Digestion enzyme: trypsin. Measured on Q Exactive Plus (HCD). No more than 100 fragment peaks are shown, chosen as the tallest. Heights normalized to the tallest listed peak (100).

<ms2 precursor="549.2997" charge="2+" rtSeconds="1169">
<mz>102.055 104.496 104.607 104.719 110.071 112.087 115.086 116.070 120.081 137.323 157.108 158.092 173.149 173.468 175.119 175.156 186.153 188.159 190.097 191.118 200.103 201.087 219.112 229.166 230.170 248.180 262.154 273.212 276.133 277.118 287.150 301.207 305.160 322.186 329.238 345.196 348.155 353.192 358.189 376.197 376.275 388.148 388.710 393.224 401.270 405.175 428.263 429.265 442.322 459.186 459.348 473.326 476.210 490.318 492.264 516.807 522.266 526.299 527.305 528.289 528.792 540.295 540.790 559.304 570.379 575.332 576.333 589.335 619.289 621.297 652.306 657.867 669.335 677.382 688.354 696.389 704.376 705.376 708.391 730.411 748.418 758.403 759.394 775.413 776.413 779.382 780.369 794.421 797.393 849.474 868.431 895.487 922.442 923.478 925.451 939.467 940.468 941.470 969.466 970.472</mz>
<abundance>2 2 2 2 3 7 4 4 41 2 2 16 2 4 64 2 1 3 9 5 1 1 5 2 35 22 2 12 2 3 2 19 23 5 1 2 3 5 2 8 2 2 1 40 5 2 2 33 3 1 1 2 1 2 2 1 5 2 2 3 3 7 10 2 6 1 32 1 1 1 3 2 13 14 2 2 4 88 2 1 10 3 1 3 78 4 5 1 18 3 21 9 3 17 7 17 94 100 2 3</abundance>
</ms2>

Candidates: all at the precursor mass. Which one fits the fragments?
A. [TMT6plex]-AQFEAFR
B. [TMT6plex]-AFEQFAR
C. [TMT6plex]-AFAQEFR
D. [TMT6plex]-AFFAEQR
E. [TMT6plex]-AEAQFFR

A ([TMT6plex]-AQFEAFR). Matches among the b and y ions: 12 for A, 6 for B, 6 for C, 4 for D and 6 for E.

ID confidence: 0.99
What each peak is: 102.055 immonium E; 112.087 immonium R-17; 120.081 immonium F; 157.108 y_1-18; 158.092 y_1-17; 175.119 y_1; 191.118 internal-AF-28; 201.087 internal-EA; 219.112 internal-AF; 230.170 cleaved tag; 273.212 a_1; 276.133 internal-QF; 277.118 internal-FE; 301.207 b_1; 305.160 y_2-17; 322.186 y_2; 348.155 internal-FEA; 376.197 y_3-17; 393.224 y_3; 401.270 a_2; 405.175 internal-QFE; 429.265 b_2; 476.210 internal-QFEA; 522.266 y_4; 540.295 parent-18^2; 540.790 parent-17^2; 559.304 b_3-17; 576.333 b_3; 652.306 y_5-17; 669.335 y_5; 677.382 a_4; 688.354 b_4-17; 705.376 b_4; 748.418 a_5; 758.403 b_5-18; 776.413 b_5; 779.382 y_6-18; 780.369 y_6-17; 797.393 y_6; 895.487 a_6; 923.478 b_6